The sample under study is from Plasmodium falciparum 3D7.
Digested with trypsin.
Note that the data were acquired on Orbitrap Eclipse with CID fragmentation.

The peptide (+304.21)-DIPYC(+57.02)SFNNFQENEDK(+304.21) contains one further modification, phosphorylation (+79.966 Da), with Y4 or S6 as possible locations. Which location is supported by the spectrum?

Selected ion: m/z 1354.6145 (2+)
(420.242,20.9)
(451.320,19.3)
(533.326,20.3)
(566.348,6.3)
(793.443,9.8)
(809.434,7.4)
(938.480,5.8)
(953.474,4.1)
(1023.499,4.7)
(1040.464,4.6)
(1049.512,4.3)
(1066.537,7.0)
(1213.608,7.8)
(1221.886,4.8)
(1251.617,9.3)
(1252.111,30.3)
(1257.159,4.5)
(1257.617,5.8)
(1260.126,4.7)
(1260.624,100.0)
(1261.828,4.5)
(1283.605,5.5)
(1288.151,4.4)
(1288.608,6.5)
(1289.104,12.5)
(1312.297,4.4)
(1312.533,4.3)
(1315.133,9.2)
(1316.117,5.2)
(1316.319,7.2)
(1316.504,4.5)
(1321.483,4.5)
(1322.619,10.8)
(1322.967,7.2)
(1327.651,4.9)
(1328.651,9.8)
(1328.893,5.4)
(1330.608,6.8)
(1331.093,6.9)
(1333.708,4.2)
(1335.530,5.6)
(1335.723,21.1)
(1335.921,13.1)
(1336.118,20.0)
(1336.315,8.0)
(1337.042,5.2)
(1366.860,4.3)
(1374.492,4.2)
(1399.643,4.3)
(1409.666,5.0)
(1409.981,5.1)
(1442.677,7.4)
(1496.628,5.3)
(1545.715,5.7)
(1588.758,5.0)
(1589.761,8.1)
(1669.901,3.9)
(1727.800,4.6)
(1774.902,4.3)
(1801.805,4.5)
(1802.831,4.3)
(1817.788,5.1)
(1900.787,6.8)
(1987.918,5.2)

The modified site is S6, giving (+304.21)-DIPYC(+57.02)S(+79.97)FNNFQENEDK(+304.21). On the basis of b4 at 793.443 and b5 at 953.474, the site that fits is S6, not Y4.

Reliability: near certain, 99%
Identified fragments: y1 (451.320), y2 (566.348), y4 (809.434), y5 (938.480), y6 (1066.537), y7 (1213.608), y8 (1327.651), y10 (1588.758), b1 (420.242), b2 (533.326), b4 (793.443), b5 (953.474), y6-NH3 (1049.512), b8-H3PO4 (1283.605), y10 isotope (1589.761)